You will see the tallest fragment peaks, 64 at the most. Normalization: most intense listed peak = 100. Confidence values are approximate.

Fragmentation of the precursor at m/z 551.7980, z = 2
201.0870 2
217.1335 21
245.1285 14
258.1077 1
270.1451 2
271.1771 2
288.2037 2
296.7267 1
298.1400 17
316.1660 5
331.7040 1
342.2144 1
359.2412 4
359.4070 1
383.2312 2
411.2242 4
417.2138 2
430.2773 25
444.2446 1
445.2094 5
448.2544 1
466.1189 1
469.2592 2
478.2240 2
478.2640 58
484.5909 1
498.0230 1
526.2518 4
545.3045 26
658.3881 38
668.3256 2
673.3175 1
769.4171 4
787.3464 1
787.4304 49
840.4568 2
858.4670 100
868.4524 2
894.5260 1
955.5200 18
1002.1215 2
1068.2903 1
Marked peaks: 201.09 internal AE, 217.13 a2, 245.13 b2, 258.11 internal DAA, 271.18 y2-NH3, 288.20 y2, 298.14 internal PAE, 316.17 b3, 342.21 y3-NH3, 359.24 y3, 411.22 internal PAEL, 417.21 a4, 430.28 y4, 445.21 b4, 469.26 y9-H2O++, 478.26 y9++, 526.25 internal PAELD, 545.30 y5, 658.39 y6, 673.32 b6, 769.42 y7-H2O, 787.43 y7, 840.46 y8-H2O, 858.47 y8, 955.52 y9
Assignment: FPAELDAAIR, probability 99%
Modifications: none
Molecular formula: C50H79N13O15
Calculated monoisotopic mass: 1101.5819 Da
Mass error: -0.4 ppm
Explained intensity: 94%
Backbone bonds with an ion: 8 of 9
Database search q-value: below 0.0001
Protein: Ferrous iron transport protein B (feoB-1, Q8KBP3)
Precursor neutral mass: 1101.581 Da
Residues whose order the peaks leave open: I9-R10

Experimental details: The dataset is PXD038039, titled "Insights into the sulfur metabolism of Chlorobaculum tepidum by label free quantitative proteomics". The sample material stems from Chlorobaculum tepidum TLS. Conditions of this sample: material: whole cell lysate; time: 40 hours post incubation. Proteins were proteolysed with trypsin. Fragmentation mode: HCD.